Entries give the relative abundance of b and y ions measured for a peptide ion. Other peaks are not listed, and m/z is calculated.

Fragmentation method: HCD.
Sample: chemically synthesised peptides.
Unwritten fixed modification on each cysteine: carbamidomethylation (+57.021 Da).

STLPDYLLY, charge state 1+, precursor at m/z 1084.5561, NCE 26
903.482 270 "b8+"
896.476 160 "y7+"
790.398 520 "b7+"
783.392 1000 "y6+"
677.314 380 "b6+"
571.313 50 "y4+"
514.251 50 "b5+"
408.249 10 "y3+"
302.171 40 "b3+"
295.165 40 "y2+"

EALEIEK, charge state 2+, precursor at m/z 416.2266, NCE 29
702.403 90 "y6+"
631.366 540 "y5+"
518.282 1000 "y4+"
443.214 20 "b4+"
389.239 870 "y3+"
351.705 10 "y6++"
316.187 210 "y5++"
314.171 50 "b3+"
276.155 580 "y2+"
201.087 100 "b2+"
147.113 530 "y1+"

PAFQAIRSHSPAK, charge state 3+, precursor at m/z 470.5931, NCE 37
1095.569 100 "b10+"
1094.607 80 "y10+"
966.548 300 "y9+"
895.511 100 "y8+"
871.478 30 "b8+"
782.427 80 "y7+"
656.860 410 "y12++"
626.326 80 "y6+"
621.341 410 "y11++"
596.815 30 "b11++"
548.288 360 "b10++"
547.807 140 "y10++"
539.294 290 "y5+"
515.261 80 "b5+"
504.772 140 "b9++"
483.778 130 "y9++"
444.224 40 "b4+"
436.243 30 "b8++"
402.235 320 "y4+"
392.727 20 "b7++"
316.166 100 "b3+"
315.203 1000 "y3+"
218.150 320 "y2+"
169.097 940 "b2+"
147.113 740 "y1+"

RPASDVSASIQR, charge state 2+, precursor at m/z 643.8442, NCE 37
1130.580 675 "y11+"
1112.569 125 "b11+"
1033.527 175 "y10+"
984.511 275 "b10+"
871.427 375 "b9+"
784.395 175 "b8+"
760.431 600 "y7+"
713.358 125 "b7+"
661.363 100 "y6+"
626.326 275 "b6+"
527.257 600 "b5+"
357.182 125 "b7++"
175.119 1000 "y1+"

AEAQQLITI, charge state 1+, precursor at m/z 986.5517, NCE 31
855.457 70 "b8+"
754.409 230 "b7+"
641.325 1000 "b6+"
528.241 560 "b5+"
400.183 420 "b4+"
272.124 400 "b3+"
233.150 110 "y2+"
201.087 420 "b2+"